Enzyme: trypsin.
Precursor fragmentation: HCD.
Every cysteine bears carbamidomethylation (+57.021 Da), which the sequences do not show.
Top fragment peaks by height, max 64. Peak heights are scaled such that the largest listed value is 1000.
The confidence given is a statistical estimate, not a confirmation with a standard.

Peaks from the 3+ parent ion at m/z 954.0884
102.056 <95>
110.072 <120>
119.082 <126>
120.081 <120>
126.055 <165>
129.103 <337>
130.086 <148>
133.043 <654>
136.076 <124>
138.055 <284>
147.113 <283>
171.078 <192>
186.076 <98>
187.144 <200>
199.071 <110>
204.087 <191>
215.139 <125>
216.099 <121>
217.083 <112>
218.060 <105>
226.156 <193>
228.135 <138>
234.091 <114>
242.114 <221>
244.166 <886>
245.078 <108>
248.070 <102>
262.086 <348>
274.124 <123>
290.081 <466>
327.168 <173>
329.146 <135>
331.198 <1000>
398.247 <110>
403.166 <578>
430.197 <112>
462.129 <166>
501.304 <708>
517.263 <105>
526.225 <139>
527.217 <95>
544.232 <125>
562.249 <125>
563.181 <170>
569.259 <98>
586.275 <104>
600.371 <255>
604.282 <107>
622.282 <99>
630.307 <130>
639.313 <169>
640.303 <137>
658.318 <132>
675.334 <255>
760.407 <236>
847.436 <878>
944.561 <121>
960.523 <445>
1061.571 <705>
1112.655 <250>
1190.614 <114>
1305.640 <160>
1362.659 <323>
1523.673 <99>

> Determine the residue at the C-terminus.
Lysine (K).

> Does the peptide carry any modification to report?
No modifications to list.

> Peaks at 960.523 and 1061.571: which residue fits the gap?
The gap amounts to 101.048; the matching residue is threonine (T) at residue mass 101.048.

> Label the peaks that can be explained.
331.198: y3; 244.166: y2; 847.436: y8; 501.304: y5; 1061.571: y10; 133.043: immonium C(cam); 403.166: internal-ICE; 290.081: internal-CE; 960.523: y9; 262.086: internal-CT; 129.103: y1-H2O; 1362.659: y13; 147.113: y1; 675.334: b7; 600.371: y6; 760.407: y7; 242.114: b3-H2O; 187.144: internal-TL-CO; 226.156: y2-H2O; 462.129: internal-CGDE; 1305.640: y12; 130.086: y1-NH3; 228.135: internal-NI; 329.146: b4-H2O; 544.232: b6-H2O; 215.139: internal-TL; 562.249: b6; 274.124: internal-IC; 216.099: internal-TN; 234.091: internal-CT-CO; 1190.614: y11; 217.083: internal-DE-CO; 430.197: b5-H2O; 245.078: internal-DE; 218.060: internal-CG; 248.070: internal-SC; 102.056: immonium E

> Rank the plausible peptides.
ASTSTNICELCTCGDETLSCVGLSPK
Certainty: near certain

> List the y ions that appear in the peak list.
y1, y2, y3, y5, y6, y7, y8, y9, y10, y11, y12 and y13.

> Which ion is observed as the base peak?
The signal at m/z 331.198 corresponds to y3, namely the last 3 residues (SPK), charge 1+.

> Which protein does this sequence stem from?
Leucine-rich repeat-containing protein 37B (LRRC37B, Q96QE4), residues 514 to 539.